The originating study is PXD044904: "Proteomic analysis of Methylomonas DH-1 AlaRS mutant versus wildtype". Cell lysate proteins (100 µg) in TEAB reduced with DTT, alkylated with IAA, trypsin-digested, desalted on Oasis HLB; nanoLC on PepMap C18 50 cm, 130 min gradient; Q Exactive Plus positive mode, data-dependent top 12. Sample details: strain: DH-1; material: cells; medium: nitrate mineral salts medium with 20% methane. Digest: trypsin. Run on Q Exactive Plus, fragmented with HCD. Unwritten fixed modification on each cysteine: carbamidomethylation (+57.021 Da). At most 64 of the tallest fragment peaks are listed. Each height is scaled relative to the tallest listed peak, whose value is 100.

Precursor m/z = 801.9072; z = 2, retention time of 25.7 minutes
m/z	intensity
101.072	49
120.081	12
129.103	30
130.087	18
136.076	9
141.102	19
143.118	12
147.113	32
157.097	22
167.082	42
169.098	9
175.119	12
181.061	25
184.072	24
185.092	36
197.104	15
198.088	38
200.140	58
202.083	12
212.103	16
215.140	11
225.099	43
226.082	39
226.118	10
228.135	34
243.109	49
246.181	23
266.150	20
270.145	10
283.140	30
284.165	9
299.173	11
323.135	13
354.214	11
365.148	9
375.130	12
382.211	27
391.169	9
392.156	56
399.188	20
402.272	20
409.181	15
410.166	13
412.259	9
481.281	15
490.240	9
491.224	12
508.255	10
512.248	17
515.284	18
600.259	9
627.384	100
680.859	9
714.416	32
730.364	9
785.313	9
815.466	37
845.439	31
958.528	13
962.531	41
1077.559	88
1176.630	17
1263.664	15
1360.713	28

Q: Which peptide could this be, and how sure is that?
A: QNPSVN[+0.9840]FTSPGAGVVK
Match confidence: confident, 99%

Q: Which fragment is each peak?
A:
mz,ion
147.113,y1 +K
246.181,y2 +V
402.272,y4 +GV
627.384,y7 +PGA
714.416,y8 +S
815.466,y9 +T
962.531,y10 +F
1077.559,y11 +N[+0.9840]
1176.630,y12 +V
1263.664,y13 +S
1360.713,y14 +P
680.859,y14²⁺
243.109,b2 +QN
129.103,y1-H2O
130.087,y1-NH3
225.099,b2-H2O
226.082,b2-NH3
323.135,b3-NH3
409.181,b4-H2O
410.166,b4-NH3
508.255,b5-H2O
101.072,a1
157.097,GV internal
167.082,PS-H2O internal
185.092,PS internal
212.103,NP internal
226.118,PGA internal
228.135,AGV internal
283.140,PGAG internal
382.211,PGAGV internal
399.188,PSVN[+0.9840] internal
481.281,PGAGVV internal
120.081,immonium F

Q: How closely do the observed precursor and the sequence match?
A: Theory gives m/z 801.9097; the error is then -3.2 ppm.

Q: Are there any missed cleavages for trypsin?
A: No.